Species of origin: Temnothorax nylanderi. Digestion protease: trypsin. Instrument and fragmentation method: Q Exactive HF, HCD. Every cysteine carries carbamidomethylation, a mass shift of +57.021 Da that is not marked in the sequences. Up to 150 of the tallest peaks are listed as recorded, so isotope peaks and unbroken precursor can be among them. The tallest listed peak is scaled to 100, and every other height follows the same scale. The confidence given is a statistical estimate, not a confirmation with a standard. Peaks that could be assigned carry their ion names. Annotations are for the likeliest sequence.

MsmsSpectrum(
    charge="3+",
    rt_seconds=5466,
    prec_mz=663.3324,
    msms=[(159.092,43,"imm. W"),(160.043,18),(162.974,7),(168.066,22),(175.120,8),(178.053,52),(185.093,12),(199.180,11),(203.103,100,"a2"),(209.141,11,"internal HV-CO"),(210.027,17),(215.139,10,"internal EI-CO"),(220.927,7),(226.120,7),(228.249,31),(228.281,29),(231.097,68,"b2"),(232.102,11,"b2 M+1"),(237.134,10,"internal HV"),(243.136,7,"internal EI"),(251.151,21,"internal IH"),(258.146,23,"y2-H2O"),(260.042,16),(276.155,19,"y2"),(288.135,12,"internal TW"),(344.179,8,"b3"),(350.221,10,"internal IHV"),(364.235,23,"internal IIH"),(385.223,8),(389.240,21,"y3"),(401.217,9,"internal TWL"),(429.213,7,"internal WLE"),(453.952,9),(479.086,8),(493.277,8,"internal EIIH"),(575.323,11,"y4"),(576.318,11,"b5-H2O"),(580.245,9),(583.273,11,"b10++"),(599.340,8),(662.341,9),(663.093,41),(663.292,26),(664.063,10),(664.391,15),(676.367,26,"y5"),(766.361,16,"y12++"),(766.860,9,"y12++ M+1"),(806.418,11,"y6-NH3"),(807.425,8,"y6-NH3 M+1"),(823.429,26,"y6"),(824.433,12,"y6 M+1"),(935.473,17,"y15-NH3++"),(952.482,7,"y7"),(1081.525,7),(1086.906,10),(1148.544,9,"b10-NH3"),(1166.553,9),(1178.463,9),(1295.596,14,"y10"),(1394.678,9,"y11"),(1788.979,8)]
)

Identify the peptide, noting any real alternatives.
{"TEIIHVNNDEFTWLEK": "confident, 99%"}

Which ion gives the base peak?
Peak at m/z 203.103, assigned a2: the first 2 residues (TE), charge 1+, minus CO.

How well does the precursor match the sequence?
Using the theoretical m/z of 663.3302, one obtains an error of +3.3 ppm.

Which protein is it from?
Fatty acid synthase (LOC112463257, A0A6J1QTV7, Temnothorax curvispinosus), residues 1312 to 1327; number of other genes with the same peptide: 1.